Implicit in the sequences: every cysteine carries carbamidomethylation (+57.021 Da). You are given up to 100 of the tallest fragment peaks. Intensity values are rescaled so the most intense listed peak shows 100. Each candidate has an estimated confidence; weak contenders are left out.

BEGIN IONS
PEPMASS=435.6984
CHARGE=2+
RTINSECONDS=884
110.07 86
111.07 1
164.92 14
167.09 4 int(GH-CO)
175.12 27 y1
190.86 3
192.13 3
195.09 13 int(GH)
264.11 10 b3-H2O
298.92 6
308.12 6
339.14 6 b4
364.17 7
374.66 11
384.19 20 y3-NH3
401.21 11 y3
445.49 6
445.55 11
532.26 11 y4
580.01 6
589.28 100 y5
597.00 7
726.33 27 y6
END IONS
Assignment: SGHGMPER (very high)
Mods: none | Calculated mass: 869.3814 Da | Precursor mass error: +1.0 ppm | Precursor neutral mass: 869.382 Da | Order not shown by the fragments: S1-G2, P6-E7

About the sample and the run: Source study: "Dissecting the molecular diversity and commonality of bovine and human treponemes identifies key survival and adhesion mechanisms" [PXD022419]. Recorded for this sample: material: cell pellet. Enzyme used for proteolysis: trypsin. Instrument: Q Exactive.